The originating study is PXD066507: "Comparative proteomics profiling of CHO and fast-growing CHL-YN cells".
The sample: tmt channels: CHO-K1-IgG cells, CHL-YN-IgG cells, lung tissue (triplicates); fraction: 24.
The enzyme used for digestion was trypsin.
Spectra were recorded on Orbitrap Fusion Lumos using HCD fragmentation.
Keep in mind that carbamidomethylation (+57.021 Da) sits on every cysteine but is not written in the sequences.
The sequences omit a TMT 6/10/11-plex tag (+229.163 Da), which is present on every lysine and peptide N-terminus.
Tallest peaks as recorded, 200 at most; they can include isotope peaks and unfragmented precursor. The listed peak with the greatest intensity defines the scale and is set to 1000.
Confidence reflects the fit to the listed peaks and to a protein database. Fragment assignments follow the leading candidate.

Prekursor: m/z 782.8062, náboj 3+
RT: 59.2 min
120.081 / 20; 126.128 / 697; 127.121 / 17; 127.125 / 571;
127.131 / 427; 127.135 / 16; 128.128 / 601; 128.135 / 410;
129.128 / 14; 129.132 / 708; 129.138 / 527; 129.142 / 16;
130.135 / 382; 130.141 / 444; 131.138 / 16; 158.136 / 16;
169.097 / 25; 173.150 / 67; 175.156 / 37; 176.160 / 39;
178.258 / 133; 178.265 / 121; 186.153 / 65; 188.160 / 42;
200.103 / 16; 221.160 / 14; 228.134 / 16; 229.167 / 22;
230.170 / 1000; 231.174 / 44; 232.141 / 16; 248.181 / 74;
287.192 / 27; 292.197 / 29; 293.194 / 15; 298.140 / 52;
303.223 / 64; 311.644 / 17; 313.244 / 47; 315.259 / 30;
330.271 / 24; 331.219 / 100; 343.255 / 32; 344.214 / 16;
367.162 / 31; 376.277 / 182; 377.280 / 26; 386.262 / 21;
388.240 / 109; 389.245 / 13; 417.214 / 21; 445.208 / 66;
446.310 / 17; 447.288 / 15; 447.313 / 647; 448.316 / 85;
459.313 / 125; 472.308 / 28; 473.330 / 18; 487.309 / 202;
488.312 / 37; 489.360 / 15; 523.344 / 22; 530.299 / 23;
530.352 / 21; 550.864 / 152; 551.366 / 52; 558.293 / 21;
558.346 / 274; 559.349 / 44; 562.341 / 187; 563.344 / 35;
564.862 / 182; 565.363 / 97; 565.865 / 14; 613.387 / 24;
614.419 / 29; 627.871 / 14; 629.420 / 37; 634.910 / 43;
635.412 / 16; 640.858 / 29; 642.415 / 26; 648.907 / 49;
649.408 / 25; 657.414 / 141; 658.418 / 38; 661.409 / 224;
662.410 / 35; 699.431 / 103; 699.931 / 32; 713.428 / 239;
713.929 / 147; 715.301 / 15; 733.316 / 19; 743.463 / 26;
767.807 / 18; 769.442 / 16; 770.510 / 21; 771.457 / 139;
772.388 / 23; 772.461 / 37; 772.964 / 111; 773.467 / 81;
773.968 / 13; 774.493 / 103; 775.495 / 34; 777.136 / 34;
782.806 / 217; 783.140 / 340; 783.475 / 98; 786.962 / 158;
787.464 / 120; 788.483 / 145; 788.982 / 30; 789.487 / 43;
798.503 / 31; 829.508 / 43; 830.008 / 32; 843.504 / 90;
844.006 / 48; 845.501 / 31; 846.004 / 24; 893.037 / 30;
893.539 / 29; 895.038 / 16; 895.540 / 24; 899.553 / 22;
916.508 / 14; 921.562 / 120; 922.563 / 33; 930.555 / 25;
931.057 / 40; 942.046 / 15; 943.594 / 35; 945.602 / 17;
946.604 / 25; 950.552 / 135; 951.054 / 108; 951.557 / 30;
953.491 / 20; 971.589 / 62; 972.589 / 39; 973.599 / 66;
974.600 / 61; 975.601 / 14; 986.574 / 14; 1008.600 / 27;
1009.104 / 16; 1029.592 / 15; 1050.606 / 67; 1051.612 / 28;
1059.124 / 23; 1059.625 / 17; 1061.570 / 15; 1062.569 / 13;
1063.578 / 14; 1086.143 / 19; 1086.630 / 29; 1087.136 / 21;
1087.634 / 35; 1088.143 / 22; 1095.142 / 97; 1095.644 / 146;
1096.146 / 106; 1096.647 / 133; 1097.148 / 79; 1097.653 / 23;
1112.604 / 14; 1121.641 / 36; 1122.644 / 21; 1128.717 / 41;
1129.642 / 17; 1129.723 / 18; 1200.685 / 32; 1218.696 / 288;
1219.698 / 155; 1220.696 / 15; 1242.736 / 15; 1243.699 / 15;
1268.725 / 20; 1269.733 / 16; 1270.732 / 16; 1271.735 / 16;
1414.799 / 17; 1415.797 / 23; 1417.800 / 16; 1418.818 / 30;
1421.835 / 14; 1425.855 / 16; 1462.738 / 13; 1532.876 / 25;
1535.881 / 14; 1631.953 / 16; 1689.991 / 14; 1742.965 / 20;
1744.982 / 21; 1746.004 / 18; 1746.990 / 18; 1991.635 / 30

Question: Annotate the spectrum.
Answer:
120.081 → imm(F)
126.128 → reporter
127.121 → reporter
127.125 → reporter
127.131 → reporter
127.135 → reporter
128.128 → reporter
128.135 → reporter
129.128 → reporter
129.132 → reporter
129.138 → reporter
129.142 → reporter
130.135 → reporter
130.141 → reporter
131.138 → reporter
169.097 → internal PA
228.134 → internal GVA
230.170 → cleaved tag
231.174 → cleaved tag iso1
298.140 → internal PAE
303.223 → a1
331.219 → b1
376.277 → y1
377.280 → y1 iso1
388.240 → b2
389.245 → b2 iso1
445.208 → internal PAEF
447.313 → y2
448.316 → y2 iso1
459.313 → a3
472.308 → internal NK
487.309 → b3
488.312 → b3 iso1
530.352 → a4
558.293 → internal PAEFI
558.346 → b4
559.349 → b4 iso1
562.341 → y3
563.344 → y3 iso1
564.862 → b7++
565.363 → b7++ iso1
565.865 → b7++ iso2
613.387 → b8++
629.420 → a5
642.415 → internal AVNK
648.907 → b9++
649.408 → b9++ iso1
657.414 → b5
658.418 → b5 iso1
661.409 → y4
662.410 → y4 iso1
713.428 → b10++
713.929 → b10++ iso1
743.463 → a6
771.457 → b6
772.461 → b6 iso1
774.493 → y5
775.495 → y5 iso1
777.136 → p-NH3+++
782.806 → p+++
783.140 → p+++ iso1
783.475 → p+++ iso2
786.962 → b11++
787.464 → b11++ iso1
788.483 → y10++
788.982 → y10++ iso1
789.487 → y10++ iso2
843.504 → b12++
844.006 → b12++ iso1
845.501 → y11++
846.004 → y11++ iso1
893.037 → b13++
893.539 → b13++ iso1
895.038 → y12++
895.540 → y12++ iso1
921.562 → y6
922.563 → y6 iso1
930.555 → y13++
931.057 → y13++ iso1
942.046 → b14-NH3++
950.552 → b14++
951.054 → b14++ iso1
951.557 → b14++ iso2
1008.600 → y15++
1009.104 → y15++ iso1
1050.606 → y7
1051.612 → y7 iso1
1121.641 → y8
1122.644 → y8 iso1
1128.717 → b7
1129.723 → b7 iso1
1200.685 → y9-H2O
1218.696 → y9
1219.698 → y9 iso1
1220.696 → y9 iso2
1425.855 → b10
1689.991 → y11

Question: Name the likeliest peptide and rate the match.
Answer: TGVAVNKPAEFIVDAK
Est. probability: 99%

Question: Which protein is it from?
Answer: Filamin, alpha (Flna, A0A8C2LZW1), residues 685 to 700; it is shared, with other genes numbering 2.

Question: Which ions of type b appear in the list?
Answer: b1, b2, b3, b4, b5, b6, b7, b8, b9, b10, b11, b12, b13 and b14.

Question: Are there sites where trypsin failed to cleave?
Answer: No.